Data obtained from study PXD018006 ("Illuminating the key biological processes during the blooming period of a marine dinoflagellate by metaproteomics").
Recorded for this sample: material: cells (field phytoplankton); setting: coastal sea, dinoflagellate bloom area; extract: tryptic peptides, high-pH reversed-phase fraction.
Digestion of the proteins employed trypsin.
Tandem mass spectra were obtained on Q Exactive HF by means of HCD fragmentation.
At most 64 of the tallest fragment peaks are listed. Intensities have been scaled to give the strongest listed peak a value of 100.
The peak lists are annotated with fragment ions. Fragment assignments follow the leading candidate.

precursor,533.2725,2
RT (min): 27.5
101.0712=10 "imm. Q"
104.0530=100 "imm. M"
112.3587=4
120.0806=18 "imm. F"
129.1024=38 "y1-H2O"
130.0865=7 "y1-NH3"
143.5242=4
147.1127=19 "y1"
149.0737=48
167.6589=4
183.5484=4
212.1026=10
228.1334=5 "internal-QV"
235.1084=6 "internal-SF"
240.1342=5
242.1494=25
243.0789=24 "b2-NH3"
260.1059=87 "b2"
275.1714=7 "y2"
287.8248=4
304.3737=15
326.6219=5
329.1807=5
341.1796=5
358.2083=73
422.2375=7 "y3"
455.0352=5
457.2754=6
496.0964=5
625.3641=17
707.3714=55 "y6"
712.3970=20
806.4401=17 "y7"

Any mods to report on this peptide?
No, none.

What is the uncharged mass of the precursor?
It is 1064.530 Da, since (m/z − 1.00728) × 2 gives that value.

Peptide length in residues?
Number of residues: 9.

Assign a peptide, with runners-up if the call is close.
MQVPTSFQK
Match confidence: 0.99
Other candidates: none close

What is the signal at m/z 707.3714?
For m/z 707.3714, the assignment is y6: the last 6 residues (PTSFQK), charge 1+.